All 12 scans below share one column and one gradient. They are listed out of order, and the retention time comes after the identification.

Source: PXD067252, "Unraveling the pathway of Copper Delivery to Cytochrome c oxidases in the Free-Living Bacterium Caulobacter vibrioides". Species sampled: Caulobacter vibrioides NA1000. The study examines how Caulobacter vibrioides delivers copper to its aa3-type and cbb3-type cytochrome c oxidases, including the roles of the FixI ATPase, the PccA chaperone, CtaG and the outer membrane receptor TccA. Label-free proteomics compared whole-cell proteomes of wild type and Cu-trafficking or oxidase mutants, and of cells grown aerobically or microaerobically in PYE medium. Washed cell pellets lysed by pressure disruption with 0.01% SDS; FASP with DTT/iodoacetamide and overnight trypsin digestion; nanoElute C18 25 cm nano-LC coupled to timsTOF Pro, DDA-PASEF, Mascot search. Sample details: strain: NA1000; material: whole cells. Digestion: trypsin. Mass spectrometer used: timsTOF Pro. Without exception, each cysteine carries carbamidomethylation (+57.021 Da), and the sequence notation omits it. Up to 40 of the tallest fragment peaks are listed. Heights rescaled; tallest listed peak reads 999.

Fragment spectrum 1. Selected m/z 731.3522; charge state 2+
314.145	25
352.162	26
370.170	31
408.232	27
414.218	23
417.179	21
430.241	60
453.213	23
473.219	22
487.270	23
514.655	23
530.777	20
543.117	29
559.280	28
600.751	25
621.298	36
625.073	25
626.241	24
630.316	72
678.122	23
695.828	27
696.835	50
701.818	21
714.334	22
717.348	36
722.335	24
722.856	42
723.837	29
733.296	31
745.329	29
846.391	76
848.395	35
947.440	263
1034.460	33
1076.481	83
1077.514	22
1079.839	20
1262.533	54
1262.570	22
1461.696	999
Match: AKWETTDAEPGTR 99%
Fragment assignments: [(430.24, "y4"), (559.28, "y5"), (630.32, "y6"), (695.83, "y12(2+)"), (717.35, "b6"), (722.34, "precursor-18(2+)"), (846.39, "y8"), (947.44, "y9"), (1076.48, "y10"), (1262.57, "y11"), (1461.70, "precursor")]
Eluted at 19.1 min

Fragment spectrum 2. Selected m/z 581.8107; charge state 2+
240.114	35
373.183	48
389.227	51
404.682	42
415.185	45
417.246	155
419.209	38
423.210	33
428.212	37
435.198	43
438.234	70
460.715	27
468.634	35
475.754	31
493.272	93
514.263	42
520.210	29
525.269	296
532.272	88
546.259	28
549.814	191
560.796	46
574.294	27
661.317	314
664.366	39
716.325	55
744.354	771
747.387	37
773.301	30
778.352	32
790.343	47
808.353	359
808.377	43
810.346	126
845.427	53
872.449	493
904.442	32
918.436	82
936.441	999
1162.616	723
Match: LLKM[Oxidation]EDELR 99%
Fragment assignments: [(404.68, "y6(2+)"), (417.25, "y3"), (493.27, "y8-64(2+)"), (514.26, "y4-18"), (520.21, "internal-KM[Oxidation]ED"), (525.27, "y8(2+)"), (532.27, "y4"), (549.81, "precursor-64(2+)"), (661.32, "y5"), (744.35, "y6-64"), (790.34, "y6-18"), (808.35, "y6"), (872.45, "y7-64"), (918.44, "y7-18"), (936.44, "y7"), (1162.62, "precursor")]
Eluted at 20.7 min

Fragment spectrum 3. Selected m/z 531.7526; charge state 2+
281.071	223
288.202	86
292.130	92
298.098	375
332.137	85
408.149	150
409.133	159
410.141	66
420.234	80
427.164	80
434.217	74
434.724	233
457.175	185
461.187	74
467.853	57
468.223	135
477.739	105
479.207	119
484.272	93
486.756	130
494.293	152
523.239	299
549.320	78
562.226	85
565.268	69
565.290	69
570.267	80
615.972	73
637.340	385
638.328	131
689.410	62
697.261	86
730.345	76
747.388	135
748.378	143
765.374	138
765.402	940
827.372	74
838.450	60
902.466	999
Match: CHQYWLR 99%
Fragment assignments: [(288.20, "y2"), (292.13, "internal-QY"), (298.10, "b2"), (408.15, "b3-18"), (409.13, "b3-17"), (523.24, "precursor-17(2+)"), (637.34, "y4"), (748.38, "y5-17"), (765.40, "y5"), (902.47, "y6")]
Eluted at 24.1 min

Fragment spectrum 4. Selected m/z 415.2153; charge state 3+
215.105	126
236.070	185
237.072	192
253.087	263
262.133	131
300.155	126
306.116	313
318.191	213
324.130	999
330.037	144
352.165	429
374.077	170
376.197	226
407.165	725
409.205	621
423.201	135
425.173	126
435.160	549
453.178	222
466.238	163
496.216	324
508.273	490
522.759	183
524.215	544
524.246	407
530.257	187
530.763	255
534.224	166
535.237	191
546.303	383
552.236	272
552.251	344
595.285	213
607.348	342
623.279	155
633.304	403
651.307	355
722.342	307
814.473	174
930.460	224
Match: LAEADHVVFDK 99%
Fragment assignments: [(409.21, "y3"), (508.27, "y4"), (530.26, "y9(2+)"), (930.46, "y8")]
Eluted at 26.1 min

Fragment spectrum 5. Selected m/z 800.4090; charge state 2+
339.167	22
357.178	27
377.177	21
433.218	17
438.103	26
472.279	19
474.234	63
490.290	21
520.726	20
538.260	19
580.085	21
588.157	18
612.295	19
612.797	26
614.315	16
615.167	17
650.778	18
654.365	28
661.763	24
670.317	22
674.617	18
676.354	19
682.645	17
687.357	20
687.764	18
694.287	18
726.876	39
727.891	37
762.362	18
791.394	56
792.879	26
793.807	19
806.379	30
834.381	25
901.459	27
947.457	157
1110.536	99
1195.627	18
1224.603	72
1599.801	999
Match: FREQGSEIYLKTE 99%
Fragment assignments: [(433.22, "b3"), (472.28, "y4-18"), (474.23, "b8(2+)"), (490.29, "y4"), (612.30, "b10(2+)"), (612.80, "b10(2+)+i"), (676.35, "b11(2+)"), (726.88, "b12(2+)"), (791.39, "precursor-18(2+)"), (806.38, "a7"), (834.38, "b7"), (947.46, "b8"), (1110.54, "b9"), (1599.80, "precursor")]
Eluted at 27.1 min

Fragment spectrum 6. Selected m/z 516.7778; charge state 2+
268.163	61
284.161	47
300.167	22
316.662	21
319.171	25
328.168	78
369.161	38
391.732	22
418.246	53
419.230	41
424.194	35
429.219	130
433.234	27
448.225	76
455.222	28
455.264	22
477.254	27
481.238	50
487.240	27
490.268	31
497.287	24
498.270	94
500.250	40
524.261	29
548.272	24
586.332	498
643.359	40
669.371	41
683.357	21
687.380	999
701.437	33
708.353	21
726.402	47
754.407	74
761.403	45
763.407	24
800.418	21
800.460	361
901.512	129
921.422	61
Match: MTITAPVSGR 99%
Fragment assignments: [(284.16, "internal-PVS"), (319.17, "y3"), (328.17, "b3-18"), (391.73, "y8-18(2+)"), (418.25, "y4"), (429.22, "b4-18"), (497.29, "y5-18"), (498.27, "y5-17"), (500.25, "b5-18"), (586.33, "y6"), (669.37, "y7-18"), (687.38, "y7"), (800.46, "y8"), (901.51, "y9")]
Eluted at 28.0 min

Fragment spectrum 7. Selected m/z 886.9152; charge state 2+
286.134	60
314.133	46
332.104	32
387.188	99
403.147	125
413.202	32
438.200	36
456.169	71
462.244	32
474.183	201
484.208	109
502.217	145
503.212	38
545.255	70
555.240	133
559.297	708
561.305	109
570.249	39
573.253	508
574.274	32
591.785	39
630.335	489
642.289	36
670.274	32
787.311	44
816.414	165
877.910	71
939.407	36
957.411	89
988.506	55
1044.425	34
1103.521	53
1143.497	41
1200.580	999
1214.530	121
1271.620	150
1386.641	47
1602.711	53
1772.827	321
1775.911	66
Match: AVDTDAPDTAWAPWTR 99%
Fragment assignments: [(314.13, "internal-PDT"), (387.19, "b4"), (403.15, "internal-DTDA"), (462.24, "y3"), (484.21, "b5-18"), (502.22, "b5"), (545.26, "a6"), (555.24, "b6-18"), (559.30, "y4"), (573.25, "b6"), (591.79, "y10-18(2+)"), (630.34, "y5"), (642.29, "internal-PDTAWA"), (816.41, "y6"), (877.91, "precursor-18(2+)"), (939.41, "b10-18"), (957.41, "b10"), (988.51, "y8"), (1103.52, "y9"), (1143.50, "b11"), (1200.58, "y10"), (1214.53, "b12"), (1271.62, "y11"), (1386.64, "y12"), (1602.71, "y14"), (1772.83, "precursor")]
Eluted at 39.0 min

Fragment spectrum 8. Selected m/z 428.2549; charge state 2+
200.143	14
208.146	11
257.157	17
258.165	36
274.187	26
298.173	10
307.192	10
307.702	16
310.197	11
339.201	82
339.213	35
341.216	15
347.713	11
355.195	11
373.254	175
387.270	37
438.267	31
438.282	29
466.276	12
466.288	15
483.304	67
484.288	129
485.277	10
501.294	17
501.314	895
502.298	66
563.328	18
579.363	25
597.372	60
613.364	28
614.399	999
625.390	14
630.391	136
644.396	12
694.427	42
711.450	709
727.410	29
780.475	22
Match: GSPLQVVR 99%
Fragment assignments: [(257.16, "y2-17"), (274.19, "y2"), (307.70, "y5(2+)"), (339.20, "internal-PLQ"), (341.22, "internal-LQV"), (347.71, "y6-17(2+)"), (355.20, "b4"), (373.25, "y3"), (438.27, "internal-PLQV"), (483.30, "y4-18"), (484.29, "y4-17"), (501.31, "y4"), (597.37, "y5-17"), (614.40, "y5"), (694.43, "y6-17"), (711.45, "y6"), (780.48, "y7-18")]
Eluted at 26.9 min

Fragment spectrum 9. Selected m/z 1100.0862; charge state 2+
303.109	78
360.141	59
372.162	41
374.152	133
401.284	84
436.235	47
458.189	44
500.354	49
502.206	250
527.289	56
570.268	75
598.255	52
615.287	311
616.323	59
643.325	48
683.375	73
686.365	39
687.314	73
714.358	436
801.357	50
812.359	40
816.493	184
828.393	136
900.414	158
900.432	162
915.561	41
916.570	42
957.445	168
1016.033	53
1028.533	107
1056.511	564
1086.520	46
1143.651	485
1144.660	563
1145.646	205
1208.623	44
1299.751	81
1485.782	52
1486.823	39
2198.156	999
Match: AACAQIVDAGVPMVSQTVLLR 99%
Fragment assignments: [(303.11, "b3"), (374.15, "b4"), (401.28, "y3"), (500.35, "y4"), (502.21, "b5"), (598.26, "b6-17"), (615.29, "b6"), (686.37, "a7"), (714.36, "b7"), (812.36, "b8-17"), (816.49, "y7"), (900.43, "b9"), (915.56, "y8"), (916.57, "y8+i"), (957.45, "b10"), (1056.51, "b11"), (1143.65, "y10"), (1144.66, "y10+i"), (1299.75, "y12"), (1485.78, "y14")]
Eluted at 43.2 min

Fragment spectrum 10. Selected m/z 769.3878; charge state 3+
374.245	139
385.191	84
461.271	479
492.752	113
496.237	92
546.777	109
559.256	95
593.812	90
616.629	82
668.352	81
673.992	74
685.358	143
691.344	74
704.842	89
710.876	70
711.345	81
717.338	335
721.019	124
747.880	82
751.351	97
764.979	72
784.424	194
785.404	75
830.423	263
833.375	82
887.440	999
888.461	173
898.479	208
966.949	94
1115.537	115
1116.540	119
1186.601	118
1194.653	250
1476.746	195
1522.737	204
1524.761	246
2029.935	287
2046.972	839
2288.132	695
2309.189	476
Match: RCELTGIGPMVGHNVSHSNIK 99%
Fragment assignments: [(374.25, "y3"), (385.19, "internal-GPMV"), (461.27, "y4"), (492.75, "b9(2+)"), (546.78, "y10(2+)"), (559.26, "b4"), (685.36, "y6"), (704.84, "b13(2+)"), (717.34, "b6"), (784.42, "y7"), (830.42, "b7"), (887.44, "b8"), (898.48, "y8"), (966.95, "b18(2+)"), (1115.54, "b10"), (1116.54, "b10+i"), (1476.75, "y14"), (1522.74, "b14"), (2029.94, "b19-17"), (2046.97, "b19")]
Eluted at 29.7 min

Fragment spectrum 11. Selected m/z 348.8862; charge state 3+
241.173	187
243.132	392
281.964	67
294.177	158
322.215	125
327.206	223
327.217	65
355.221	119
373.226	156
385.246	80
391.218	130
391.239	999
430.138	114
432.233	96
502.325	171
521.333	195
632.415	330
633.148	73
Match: IEAVIKPFK 99%
Fragment assignments: [(243.13, "b2"), (294.18, "y2"), (373.23, "y3-18"), (391.24, "y3"), (632.42, "y5")]
Eluted at 30.3 min

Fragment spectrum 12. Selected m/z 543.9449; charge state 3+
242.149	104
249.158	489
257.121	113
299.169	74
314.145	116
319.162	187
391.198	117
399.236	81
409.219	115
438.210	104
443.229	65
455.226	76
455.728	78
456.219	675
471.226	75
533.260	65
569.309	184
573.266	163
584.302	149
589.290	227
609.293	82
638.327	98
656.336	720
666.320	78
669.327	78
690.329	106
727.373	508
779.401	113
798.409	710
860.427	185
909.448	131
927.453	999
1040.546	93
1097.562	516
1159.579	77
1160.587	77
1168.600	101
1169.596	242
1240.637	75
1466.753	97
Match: YLNAAGIEAASIHGDK 99%
Fragment assignments: [(242.15, "internal-AGI"), (249.16, "a2"), (299.17, "internal-LNA"), (314.15, "internal-NAAG"), (319.16, "y3"), (391.20, "b3"), (409.22, "internal-ASIH"), (438.21, "y4-18"), (455.23, "y9-18(2+)"), (455.73, "y9-18(2+)+i"), (456.22, "y4"), (569.31, "y5"), (573.27, "b6-17"), (638.33, "y6-18"), (656.34, "y6"), (727.37, "y7"), (798.41, "y8"), (909.45, "y9-18"), (927.45, "y9"), (1040.55, "y10"), (1097.56, "y11"), (1168.60, "y12"), (1466.75, "y15")]
Eluted at 30.3 min